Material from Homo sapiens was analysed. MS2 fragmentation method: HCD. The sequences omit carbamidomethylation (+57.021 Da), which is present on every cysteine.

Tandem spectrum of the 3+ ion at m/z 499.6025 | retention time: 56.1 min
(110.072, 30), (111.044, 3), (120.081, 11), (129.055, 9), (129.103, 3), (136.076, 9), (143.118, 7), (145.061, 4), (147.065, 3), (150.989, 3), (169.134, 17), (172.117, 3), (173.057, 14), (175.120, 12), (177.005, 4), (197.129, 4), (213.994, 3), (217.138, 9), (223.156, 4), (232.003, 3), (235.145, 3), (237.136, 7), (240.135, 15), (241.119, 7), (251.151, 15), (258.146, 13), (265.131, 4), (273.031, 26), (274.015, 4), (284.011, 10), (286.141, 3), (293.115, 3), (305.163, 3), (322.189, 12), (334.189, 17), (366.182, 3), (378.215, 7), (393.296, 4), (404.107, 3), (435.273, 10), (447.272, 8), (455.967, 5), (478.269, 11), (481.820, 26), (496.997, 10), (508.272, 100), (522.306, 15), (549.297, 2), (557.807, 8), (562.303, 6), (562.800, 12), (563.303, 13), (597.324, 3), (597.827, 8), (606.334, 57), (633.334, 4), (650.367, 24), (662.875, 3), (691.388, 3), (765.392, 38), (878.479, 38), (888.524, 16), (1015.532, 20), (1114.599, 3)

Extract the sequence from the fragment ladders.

A neutral mass of 1495.786 Da follows from the precursor at m/z 499.6025 with charge 3+.

y series, C-terminal end first, starting from the mass of water plus a proton (19.018):
y1 175.120: +156.102 = R
y2 322.189: +147.069 = F
y3 435.273: +113.084 = L/I
y4 522.306: +87.033 = S
y5 650.367: +128.061 = Q
y6 765.392: +115.025 = D
y7 878.479: +113.087 = L/I
y8 1015.532: +137.053 = H
y9 1114.599: +99.067 = V
Gap from the last y ion to MH+: 382.19 = residues left unassigned

b-ion ladder, read starting at the N-terminus, from a single proton (1.007):
b2 173.057: +172.050 = a gap that may be D + G (this step gives no order)
b3 286.141: +113.084 = L/I

From b 286.141, y 1114.599 and the neutral mass: 97.06 = P

These singly charged ions give only part of the sequence: (172.050 Da)LPVHLDQSLFR. Read L as L or I.

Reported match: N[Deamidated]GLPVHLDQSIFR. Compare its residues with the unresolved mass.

N[Deamidated]G weighs 172.048, for the gap of 172.050.
Calculated mass 1495.778 Da; observed 1495.786 Da.

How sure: 0.99
Ions assigned:
| m/z | ion |
|---|---|
| 110.072 | imm. H |
| 120.081 | imm. F |
| 145.061 | a(2) |
| 169.134 | internal PV-CO |
| 173.057 | b(2) |
| 175.120 | y(1) |
| 197.129 | internal PV |
| 223.156 | internal HL-CO |
| 237.136 | internal VH |
| 251.151 | internal HL |
| 258.146 | a(3) |
| 286.141 | b(3) |
| 305.163 | y(2)-NH3 |
| 322.189 | y(2) |
| 334.189 | internal PVH |
| 435.273 | y(3) |
| 447.272 | internal LPVH |
| 508.272 | y(8)²⁺ |
| 522.306 | y(4) |
| 549.297 | y(9)-NH3²⁺ |
| 557.807 | y(9)²⁺ |
| 562.303 | internal PVHLD |
| 597.324 | y(10)-H2O²⁺ |
| 606.334 | y(10)²⁺ |
| 633.334 | y(5)-NH3 |
| 650.367 | y(5) |
| 662.875 | y(11)²⁺ |
| 691.388 | y(12)²⁺ |
| 765.392 | y(6) |
| 878.479 | y(7) |
| 1015.532 | y(8) |
| 1114.599 | y(9) |